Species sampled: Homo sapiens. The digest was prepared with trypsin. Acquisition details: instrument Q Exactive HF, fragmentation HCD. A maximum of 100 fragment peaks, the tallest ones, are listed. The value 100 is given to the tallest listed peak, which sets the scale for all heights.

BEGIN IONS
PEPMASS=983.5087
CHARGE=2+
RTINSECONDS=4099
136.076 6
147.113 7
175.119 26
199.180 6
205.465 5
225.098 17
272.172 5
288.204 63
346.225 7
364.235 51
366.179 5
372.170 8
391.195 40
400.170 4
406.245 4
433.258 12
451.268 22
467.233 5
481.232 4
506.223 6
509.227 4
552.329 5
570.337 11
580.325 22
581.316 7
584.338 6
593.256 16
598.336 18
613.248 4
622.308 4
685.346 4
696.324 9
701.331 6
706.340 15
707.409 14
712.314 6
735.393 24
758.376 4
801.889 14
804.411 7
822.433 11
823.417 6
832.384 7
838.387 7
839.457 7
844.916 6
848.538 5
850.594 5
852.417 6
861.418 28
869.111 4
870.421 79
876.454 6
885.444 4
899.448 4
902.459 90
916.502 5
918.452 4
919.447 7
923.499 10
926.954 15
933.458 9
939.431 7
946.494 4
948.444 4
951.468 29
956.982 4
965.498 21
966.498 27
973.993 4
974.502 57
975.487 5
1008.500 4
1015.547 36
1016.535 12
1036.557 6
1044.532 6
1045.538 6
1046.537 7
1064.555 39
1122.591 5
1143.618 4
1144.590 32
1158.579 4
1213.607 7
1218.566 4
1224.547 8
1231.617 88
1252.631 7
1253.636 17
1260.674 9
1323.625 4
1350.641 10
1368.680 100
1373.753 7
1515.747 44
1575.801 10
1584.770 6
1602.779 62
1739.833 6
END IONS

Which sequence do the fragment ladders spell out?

The precursor at m/z 983.5087 with charge 2+ has a neutral mass of 1965.003 Da.

y ladder, starting at 19.018 for water plus a proton, read from the C-terminus:
y1 175.119: +156.101 = R
y3 391.195: +216.076 = tentatively D + T, or E + S, order unknown
y4 506.223: +115.028 = D
y5 593.256: +87.033 = S
y6 706.340: +113.084 = L/I
y8 902.459: +196.119 = tentatively P + V, order unknown
y9 1015.547: +113.088 = L/I
y10 1144.590: +129.043 = E
y11 1231.617: +87.027 = S
y12 1368.680: +137.063 = H
y13 1515.747: +147.067 = F
y14 1602.779: +87.032 = S
y15 1739.833: +137.054 = H
Mass difference, last y ion to MH+: 226.18 = a mass that would fit L/I + L/I

We read the b series from the N-terminus, starting from a proton (1.007):
b(n) 364.235: +363.228 = a gap (residues unknown)
b(n) 451.268: +87.033 = S
b(n) 598.336: +147.068 = F
b(n) 735.393: +137.057 = H
b(n) 822.433: +87.040 = S
b(n) 951.468: +129.035 = E
b(n) 1064.555: +113.087 = L/I
b(n) 1260.674: +196.119 = tentatively P + V, order unknown
b(n) 1373.753: +113.079 = L/I
b(n) 1575.801: +202.048 = tentatively D + S, order unknown
Delta mass, final b ion to full peptide (MH+ minus water): 372.20 = a gap (residues unknown)

Putting the steps together: {226.18}HSFHSEL{196.119}LSD{216.076}R. This is not a full sequence. Mass does not tell L from I, so L stands for either.

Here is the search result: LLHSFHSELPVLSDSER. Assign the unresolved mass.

LL weighs 226.168, for the gap of 226.18.
PV weighs 196.121, for the gap of 196.119.
SE weighs 216.075, for the gap of 216.076.
Peptide mass: 1964.996 Da (calculated).

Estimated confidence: very high
Matched peaks: y1 at 175.119; a2 at 199.180; internal HS at 225.098; b3-H2O at 346.225; b3 at 364.235; internal HSF at 372.170; y3 at 391.195; b4-H2O at 433.258; b4 at 451.268; b8-H2O^2 at 467.233; y4 at 506.223; internal HSFH at 509.227; a5 at 570.337; b5-H2O at 580.325; b10^2 at 581.316; y5 at 593.256; b5 at 598.336; y6 at 706.340; b6 at 735.393; y13^2 at 758.376; y14^2 at 801.889; b7-H2O at 804.411; b7 at 822.433; y15-H2O^2 at 861.418; y15^2 at 870.421; y8-NH3 at 885.444; y8 at 902.459; y16-NH3^2 at 918.452; y16^2 at 926.954; b8-H2O at 933.458; b8 at 951.468; parent-H2O^2 at 974.502; y9 at 1015.547; a9 at 1036.557; b9-H2O at 1046.537; b9 at 1064.555; y10 at 1144.590; y11-H2O at 1213.607; y11 at 1231.617; b11 at 1260.674; y12 at 1368.680; b12 at 1373.753; y13 at 1515.747; b14 at 1575.801; y14-H2O at 1584.770; y14 at 1602.779; y15 at 1739.833